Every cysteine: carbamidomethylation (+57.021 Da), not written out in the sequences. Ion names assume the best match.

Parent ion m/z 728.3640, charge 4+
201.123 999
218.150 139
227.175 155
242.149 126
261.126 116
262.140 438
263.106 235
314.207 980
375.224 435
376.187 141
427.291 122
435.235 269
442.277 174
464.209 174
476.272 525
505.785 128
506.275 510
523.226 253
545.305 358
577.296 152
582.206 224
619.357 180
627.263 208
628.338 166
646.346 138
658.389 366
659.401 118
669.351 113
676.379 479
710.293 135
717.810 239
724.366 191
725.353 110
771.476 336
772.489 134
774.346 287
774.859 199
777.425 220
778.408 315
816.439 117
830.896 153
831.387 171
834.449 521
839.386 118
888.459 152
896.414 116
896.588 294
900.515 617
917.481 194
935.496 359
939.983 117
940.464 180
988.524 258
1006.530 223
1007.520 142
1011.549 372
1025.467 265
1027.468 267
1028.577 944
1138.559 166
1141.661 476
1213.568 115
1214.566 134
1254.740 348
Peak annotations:
y3 +PYR 435.235
y4 +A 506.275
y5 +I 619.357
y6 +G 676.379
y7 +T 777.425
y8 +G 834.449
y9 +T 935.496
y10 +A 1006.530
b2 +VM[Dioxidation] 263.106
b3 +L 376.187
b4 +M[Oxidation] 523.226
b12²⁺ 717.810
b13²⁺ +L 774.346
b14²⁺ +I 830.896
b15²⁺ +M 896.414
y8-H2O 816.439
y9-H2O 917.481
y10-H2O 988.524
GIA internal 242.149
Candidates, best first: {"VM[Dioxidation]LM[Oxidation]PEDKPETDLIMIATGTGIAPYR": "fairly confident"}
Mods: dioxidation on M2 and oxidation on M4
Chemical formula: C126H208N30O42S3
Calculated monoisotopic mass: 2909.4225 Da
Intensity explained: 28%
Taxon: Ectocarpus siliculosus
Order taken from the database: V1-M2, P5-D12, P24-R26

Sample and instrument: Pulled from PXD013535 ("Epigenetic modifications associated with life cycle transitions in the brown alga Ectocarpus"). The sample originates from Ectocarpus siliculosus. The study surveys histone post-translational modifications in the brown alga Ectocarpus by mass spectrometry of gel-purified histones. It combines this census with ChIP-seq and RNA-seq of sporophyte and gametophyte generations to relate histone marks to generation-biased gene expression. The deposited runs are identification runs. Histones acid-extracted from isolated nuclei, TCA-precipitated, separated on 14% SDS-PAGE; bands excised and digested with trypsin/LysC (or chymotrypsin, ArgC, elastase); nanoLC-MS/MS on Q Exactive HF-X or TripleTOF 6600, Mascot search. The digest was prepared with trypsin. Note that the data were acquired on Q Exactive HF-X with HCD fragmentation.